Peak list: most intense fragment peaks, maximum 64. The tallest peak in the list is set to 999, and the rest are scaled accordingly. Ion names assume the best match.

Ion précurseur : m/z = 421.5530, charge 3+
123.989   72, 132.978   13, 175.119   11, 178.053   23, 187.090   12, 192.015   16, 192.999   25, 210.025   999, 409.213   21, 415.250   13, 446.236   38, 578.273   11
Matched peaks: 175.12 [y1 +R], 446.24 [y4 +PSS], 415.25 [b2 +(+229.16)-NA], 409.21 [b5++ +MRD]
Top hit: (+229.16)-NAMRDPSSR (90%)
Modifications: a TMT 6/10/11-plex tag on the N-terminus | Calculated monoisotopic mass: 1261.6400 Da | Precursor error: -2.2 ppm | Intensity explained: 7% | Species: Mus musculus

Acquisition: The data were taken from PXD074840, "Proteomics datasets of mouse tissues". Derived from Mus musculus. The sample: strain: C57BL/6N; sex: male and female mixed in TMT set. The proteins were cleaved with trypsin. The fragmentation method was HCD, and the measurements were made on Orbitrap Exploris 240.